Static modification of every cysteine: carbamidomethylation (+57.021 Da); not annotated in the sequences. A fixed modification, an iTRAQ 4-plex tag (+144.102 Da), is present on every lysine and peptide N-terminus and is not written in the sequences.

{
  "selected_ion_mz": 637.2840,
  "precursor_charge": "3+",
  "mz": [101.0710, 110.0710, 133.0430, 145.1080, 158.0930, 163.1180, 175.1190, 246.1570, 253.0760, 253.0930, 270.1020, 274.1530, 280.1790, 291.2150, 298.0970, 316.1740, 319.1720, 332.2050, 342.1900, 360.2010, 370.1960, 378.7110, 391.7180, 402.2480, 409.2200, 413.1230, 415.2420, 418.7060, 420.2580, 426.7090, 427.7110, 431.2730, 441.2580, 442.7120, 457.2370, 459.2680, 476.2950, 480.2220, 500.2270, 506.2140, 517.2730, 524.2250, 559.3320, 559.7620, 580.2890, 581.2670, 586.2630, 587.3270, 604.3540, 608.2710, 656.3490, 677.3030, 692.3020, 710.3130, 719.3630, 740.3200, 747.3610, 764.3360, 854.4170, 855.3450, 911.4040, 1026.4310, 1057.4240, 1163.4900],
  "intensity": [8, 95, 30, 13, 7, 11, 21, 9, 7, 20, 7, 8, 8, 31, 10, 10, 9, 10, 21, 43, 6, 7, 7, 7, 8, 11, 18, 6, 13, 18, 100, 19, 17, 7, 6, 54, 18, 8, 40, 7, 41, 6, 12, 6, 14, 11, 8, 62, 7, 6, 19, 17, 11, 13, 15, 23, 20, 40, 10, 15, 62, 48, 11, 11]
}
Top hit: GGTVQCHDFSCPTGSR (prob. 0.99)
Elemental formula: C74[13C]3H120N25[15N]O27S2
Theoretical neutral mass: 1908.8329 Da
Backbone bonds with an ion: 11 of 15
Measured neutral mass: 1908.830 Da
Labelled peaks: 175.1190: y1+; 319.1720: y3+; 517.2730: y5+; 677.3030: y6+; 764.3360: y7+; 911.4040: y8+; 1026.4310: y9+; 1163.4900: y10+; 360.2010: b3+; 459.2680: b4+; 587.3270: b5+; 747.3610: b6+; 442.7120: b7++; 500.2270: b8++; 158.0930: y1-NH3+; 342.1900: b3-H2O+; 441.2580: b4-H2O+; 608.2710: b10-H2O++; 332.2050: a3+; 431.2730: a4+; 559.3320: a5+; 719.3630: a6+; 253.0930: HD internal; 270.1020: CH-CO internal; 298.0970: CH internal; 413.1230: CHD internal; 101.0710: immonium Q; 110.0710: immonium H; 133.0430: immonium C(cam); 145.1080: tag ion

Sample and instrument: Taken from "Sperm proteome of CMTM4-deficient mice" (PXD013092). Organism: Mus musculus. Experimental condition: material: sperm; itraq mix: Cmtm4 knockout and wild type. The protein sample was treated with trypsin for digestion. Data acquired on Q Exactive.